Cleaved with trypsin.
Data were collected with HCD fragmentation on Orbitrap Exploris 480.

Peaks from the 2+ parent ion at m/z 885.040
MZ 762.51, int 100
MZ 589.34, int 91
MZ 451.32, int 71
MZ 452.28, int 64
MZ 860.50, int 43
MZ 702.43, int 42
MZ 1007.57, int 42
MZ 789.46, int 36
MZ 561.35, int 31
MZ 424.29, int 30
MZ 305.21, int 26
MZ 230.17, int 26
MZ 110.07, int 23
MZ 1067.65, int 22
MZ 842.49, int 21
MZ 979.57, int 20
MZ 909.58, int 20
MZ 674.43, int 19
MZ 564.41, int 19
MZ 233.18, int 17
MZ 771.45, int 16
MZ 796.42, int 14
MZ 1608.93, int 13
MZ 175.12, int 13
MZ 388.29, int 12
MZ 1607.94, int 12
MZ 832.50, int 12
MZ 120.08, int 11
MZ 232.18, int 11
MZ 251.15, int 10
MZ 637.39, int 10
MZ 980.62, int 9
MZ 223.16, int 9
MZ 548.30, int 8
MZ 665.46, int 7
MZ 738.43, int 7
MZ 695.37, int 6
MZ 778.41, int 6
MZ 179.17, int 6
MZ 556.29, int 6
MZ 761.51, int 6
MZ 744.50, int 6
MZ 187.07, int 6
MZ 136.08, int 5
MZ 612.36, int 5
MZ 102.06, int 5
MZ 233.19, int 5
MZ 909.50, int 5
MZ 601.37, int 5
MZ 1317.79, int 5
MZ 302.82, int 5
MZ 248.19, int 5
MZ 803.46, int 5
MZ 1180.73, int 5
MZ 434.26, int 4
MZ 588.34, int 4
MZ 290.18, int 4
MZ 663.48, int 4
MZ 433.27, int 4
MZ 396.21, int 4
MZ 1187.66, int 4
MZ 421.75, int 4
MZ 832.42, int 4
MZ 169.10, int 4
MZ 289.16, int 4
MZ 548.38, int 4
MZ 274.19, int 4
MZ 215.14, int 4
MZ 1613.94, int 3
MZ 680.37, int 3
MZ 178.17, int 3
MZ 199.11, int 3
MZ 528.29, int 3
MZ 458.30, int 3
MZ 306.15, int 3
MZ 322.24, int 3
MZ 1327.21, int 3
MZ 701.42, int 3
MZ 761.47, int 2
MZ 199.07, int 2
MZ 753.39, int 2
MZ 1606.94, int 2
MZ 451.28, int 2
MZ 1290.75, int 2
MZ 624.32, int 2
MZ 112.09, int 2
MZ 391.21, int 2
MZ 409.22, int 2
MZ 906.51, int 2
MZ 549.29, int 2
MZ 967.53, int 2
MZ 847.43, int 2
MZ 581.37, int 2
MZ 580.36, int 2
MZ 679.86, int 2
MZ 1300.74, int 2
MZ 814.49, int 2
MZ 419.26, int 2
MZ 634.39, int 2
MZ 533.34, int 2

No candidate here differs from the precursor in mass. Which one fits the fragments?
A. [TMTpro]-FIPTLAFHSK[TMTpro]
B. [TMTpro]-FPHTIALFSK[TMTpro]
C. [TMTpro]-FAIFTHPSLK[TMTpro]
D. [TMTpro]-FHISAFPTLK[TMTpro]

Choose D, [TMTpro]-FHISAFPTLK[TMTpro]. Number of matched b and y ions: 3 for A, 3 for B, 4 for C and 15 for D.

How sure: 99%
Fragment annotation:
immonium H	110.07
immonium F	120.08
PT internal	199.11
TL internal	215.14
HI-CO internal	223.16
HI internal	251.15
whole tag	305.21
SAF internal	306.15
HISA internal	409.22
b5-H2O 2+	421.75
a1	424.29
y1	451.32
b1	452.28
a2	561.35
y2	564.41
b2	589.34
y3	665.46
a3	674.43
b3	702.43
y4-H2O	744.50
a4	761.47
y4	762.51
b4-H2O	771.45
b4	789.46
a5	832.50
b5-H2O	842.49
b5	860.50
y5	909.58
a6	979.57
y6	980.62
b6	1007.57
y7	1067.65
y8	1180.73
b8-H2O	1187.66
b9-H2O	1300.74
y9	1317.79